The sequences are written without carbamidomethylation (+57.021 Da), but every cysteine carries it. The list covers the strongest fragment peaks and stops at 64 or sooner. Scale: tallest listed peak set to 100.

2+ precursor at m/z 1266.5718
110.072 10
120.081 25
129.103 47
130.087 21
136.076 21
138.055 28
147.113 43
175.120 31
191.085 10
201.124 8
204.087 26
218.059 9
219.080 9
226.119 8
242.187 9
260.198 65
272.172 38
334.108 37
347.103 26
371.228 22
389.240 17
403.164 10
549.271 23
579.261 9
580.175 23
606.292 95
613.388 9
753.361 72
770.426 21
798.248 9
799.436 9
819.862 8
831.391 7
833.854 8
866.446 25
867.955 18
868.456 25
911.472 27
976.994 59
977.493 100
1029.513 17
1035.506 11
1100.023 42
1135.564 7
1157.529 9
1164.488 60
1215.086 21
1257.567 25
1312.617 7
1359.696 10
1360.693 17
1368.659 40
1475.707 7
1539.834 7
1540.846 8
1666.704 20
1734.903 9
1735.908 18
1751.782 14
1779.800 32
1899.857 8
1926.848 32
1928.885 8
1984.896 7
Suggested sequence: SMDMDMSPLRPQNYLFGCELK (prob. 99%)
Monoisotopic mass: 2531.1317 Da
From protein: Nucleophosmin (NPM1, P06748)
Position in protein: 4-24
Protein's organism: Homo sapiens
Observed mass: 2531.129 Da
Stretches of unproven order: S1-M2, M4-D5, P8-R10, P11-N13
Identified fragments: 120.081 (F immonium); 129.103 (y(1)-H2O); 130.087 (y(1)-NH3); 136.076 (Y immonium); 147.113 (y(1)); 191.085 (a(2)); 218.059 (int(GC)); 219.080 (b(2)); 226.119 (int(PQ)); 242.187 (y(2)-H2O); 260.198 (y(2)); 334.108 (b(3)); 347.103 (int(GCE)); 371.228 (y(3)-H2O); 389.240 (y(3)); 403.164 (int(CEL)); 549.271 (y(4)); 580.175 (b(5)); 606.292 (y(5)); 753.361 (y(6)); 798.248 (b(7)); 833.854 (b(14) 2+); 866.446 (y(7)); 867.955 (y(14) 2+); 868.456 (y(14) 2+ iso1); 911.472 (y(15) 2+); 976.994 (y(16) 2+); 977.493 (y(16) 2+ iso1); 1029.513 (y(8)); 1100.023 (y(18) 2+); 1157.529 (y(19) 2+); 1164.488 (b(10)); 1257.567 (p-H2O 2+); 1368.659 (y(11)); 1666.704 (b(14)); 1734.903 (y(14)); 1735.908 (y(14) iso1); 1779.800 (b(15)); 1926.848 (b(16))

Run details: Sample origin: Homo sapiens. The sample: material: bladder tissue; method: LC-MS/MS, Q Exactive HF. These are HCD spectra.